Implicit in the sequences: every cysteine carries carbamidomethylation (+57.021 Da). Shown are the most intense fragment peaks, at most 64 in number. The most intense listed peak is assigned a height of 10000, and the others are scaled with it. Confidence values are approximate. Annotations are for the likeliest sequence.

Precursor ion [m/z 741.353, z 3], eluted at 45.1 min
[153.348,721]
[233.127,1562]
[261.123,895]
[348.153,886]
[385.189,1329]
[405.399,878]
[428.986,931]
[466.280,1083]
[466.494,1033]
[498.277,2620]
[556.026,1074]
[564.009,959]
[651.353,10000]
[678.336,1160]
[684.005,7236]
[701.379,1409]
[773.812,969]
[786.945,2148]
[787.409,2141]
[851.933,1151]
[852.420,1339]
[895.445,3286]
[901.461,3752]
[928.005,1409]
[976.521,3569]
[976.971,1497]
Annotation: 466.280 = y(4) | 901.461 = y(8) | 701.379 = y(13) 2+ | 787.409 = y(15) 2+ +GD | 851.933 = y(16) 2+ +E | 895.445 = y(17) 2+ +S | 976.971 = y(18) 2+ +Y | 684.005 = y(19) 3+ +P | 348.153 = internal-PYS
Likeliest peptide: GDPYSEGDSTALKPHSNPPPR, 0.90
Theoretical neutral mass: 2221.0400 Da | Explained intensity: 41% | Bonds covered: 8 of 20 | Measured neutral mass: 2221.037 Da | Order taken from the database: G1-D2, G7-D8, S9-K13, P14-N17, P18-R21

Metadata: Biological source: Arabidopsis thaliana. Protease used: trypsin.